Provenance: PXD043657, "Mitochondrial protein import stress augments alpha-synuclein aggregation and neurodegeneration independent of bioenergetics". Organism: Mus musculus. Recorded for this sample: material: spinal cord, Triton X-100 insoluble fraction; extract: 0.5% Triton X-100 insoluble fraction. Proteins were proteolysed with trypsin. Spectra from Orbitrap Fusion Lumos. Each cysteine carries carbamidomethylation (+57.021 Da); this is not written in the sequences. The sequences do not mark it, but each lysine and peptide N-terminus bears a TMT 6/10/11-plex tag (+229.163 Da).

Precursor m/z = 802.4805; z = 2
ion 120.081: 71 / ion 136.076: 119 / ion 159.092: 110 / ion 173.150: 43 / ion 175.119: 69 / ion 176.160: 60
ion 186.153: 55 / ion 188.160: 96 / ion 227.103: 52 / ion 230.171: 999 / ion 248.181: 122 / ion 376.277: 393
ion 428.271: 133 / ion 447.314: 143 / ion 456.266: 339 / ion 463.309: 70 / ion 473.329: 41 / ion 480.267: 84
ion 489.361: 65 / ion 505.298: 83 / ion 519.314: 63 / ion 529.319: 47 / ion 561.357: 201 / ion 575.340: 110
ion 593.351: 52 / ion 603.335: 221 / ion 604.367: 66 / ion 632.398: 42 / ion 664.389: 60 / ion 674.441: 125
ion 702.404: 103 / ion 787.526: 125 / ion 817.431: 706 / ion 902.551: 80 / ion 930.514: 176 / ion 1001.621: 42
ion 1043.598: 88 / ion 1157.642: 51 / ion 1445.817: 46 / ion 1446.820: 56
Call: PEFVDIINAK
Match confidence: secure, 99%
Elemental formula: C69[13C]8H124N14[15N]2O20
Monoisotopic mass: 1602.9387 Da
Precursor mass error: +4.8 ppm
Matched intensity: 73%
Protein: Triosephosphate isomerase (Tpi1, P17751)
Location: 239-248
Taxon: Mus musculus
Precursor neutral mass: 1602.946 Da
Order not shown by the fragments: P1-E2
Explained peaks:
ion	m/z
y1	376.277
y2	447.314
y3	561.357
y4	674.441
y5	787.526
y6	902.551
y7	1001.621
b2	456.266
b3	603.335
b4	702.404
b5	817.431
b6	930.514
b7	1043.598
b8	1157.642
a2	428.271
a3	575.340
immonium F	120.081
whole tag	230.171